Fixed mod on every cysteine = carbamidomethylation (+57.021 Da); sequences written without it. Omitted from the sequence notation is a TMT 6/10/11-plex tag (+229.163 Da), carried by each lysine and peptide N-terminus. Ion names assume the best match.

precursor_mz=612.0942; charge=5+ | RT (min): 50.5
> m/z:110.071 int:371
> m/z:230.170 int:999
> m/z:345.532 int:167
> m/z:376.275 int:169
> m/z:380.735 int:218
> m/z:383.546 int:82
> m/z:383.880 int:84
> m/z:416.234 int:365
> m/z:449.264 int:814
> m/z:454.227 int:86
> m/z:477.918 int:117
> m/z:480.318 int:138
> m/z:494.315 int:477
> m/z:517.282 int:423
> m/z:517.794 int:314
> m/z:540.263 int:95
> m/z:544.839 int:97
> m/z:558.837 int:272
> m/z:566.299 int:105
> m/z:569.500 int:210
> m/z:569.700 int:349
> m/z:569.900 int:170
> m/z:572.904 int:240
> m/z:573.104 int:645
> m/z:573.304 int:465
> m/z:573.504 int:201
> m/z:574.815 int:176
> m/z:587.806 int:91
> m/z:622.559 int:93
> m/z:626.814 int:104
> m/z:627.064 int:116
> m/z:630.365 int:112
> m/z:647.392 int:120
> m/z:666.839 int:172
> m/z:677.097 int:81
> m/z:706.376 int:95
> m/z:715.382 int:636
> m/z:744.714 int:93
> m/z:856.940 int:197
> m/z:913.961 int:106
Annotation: 110.071 is imm(H), 230.170 is whole tag, 345.532 is y6(3+), 376.275 is y1, 380.735 is y4(2+), 383.546 is y7(3+), 383.880 is y7(3+) M+1, 416.234 is b2, 449.264 is y5(2+), 494.315 is b5(2+), 517.282 is b3, 517.794 is y6(2+), 558.837 is b6(2+), 566.299 is y7-17(2+), 574.815 is y7(2+), 630.365 is b4, 666.839 is y9-98(2+), 715.382 is b9-98(2+)
Potential peptides:
- ADTLKEES[Phospho]DVS[Phospho]DNHHNNRK - 99%
Modifications: phosphorylation on S8 and phosphorylation on S11; Theoretical neutral mass: 3055.4370 Da; Precursor error: -0.8 ppm; Intensity explained: 60%; Backbone bonds with an ion: 10 of 18; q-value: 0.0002; Organism: Plasmodium falciparum; Residues whose order the peaks leave open: A1-D2, E7-D12, N16-R18

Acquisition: The material is from Plasmodium falciparum 3D7. The study examines the role of the calcium-dependent phosphatase PP7 in asexual blood-stage Plasmodium falciparum using a rapamycin-inducible DiCre gene disruption line. Schizonts from vehicle (DMSO) and rapamycin-treated PP7-HA:loxP parasites (five replicates each) were pooled into one TMT10plex set for phosphoproteomics, so each run mixes both conditions. Cleaved with trypsin. Setup: Orbitrap Eclipse, HCD.